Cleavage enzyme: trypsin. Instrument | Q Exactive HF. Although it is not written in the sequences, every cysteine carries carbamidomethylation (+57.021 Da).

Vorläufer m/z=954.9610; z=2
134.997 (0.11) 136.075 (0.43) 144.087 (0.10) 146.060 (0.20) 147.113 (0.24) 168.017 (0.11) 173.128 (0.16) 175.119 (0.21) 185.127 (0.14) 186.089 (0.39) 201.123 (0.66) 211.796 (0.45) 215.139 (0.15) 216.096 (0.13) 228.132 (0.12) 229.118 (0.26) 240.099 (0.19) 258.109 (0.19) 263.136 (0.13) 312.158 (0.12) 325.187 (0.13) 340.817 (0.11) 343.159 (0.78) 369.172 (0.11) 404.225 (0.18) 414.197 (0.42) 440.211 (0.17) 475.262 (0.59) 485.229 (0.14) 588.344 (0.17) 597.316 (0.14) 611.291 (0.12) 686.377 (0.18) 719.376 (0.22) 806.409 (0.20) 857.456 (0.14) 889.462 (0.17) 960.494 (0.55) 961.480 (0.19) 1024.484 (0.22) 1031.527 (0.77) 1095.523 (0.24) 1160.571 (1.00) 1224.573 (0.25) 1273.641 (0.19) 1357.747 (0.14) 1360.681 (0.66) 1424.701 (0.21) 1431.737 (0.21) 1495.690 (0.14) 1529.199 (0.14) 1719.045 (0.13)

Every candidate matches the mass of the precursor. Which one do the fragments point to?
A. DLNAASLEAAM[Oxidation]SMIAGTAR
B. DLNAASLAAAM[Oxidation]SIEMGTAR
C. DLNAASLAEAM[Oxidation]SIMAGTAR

A: DLNAASLEAAM[Oxidation]SMIAGTAR.

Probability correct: 0.99
What each peak is: y(1) 175.119; a(2) 201.123; b(2) 229.118; b(3) 343.159; y(4) 404.225; b(4) 414.197; y(5) 475.262; b(5) 485.229; y(6) 588.344; y(7) 719.376; y(8) 806.409; y(10)-CH4SO 960.494; y(10) 1024.484; y(11)-CH4SO 1031.527; y(11) 1095.523; y(12)-CH4SO 1160.571; y(12) 1224.573; y(14)-CH4SO 1360.681; y(14) 1424.701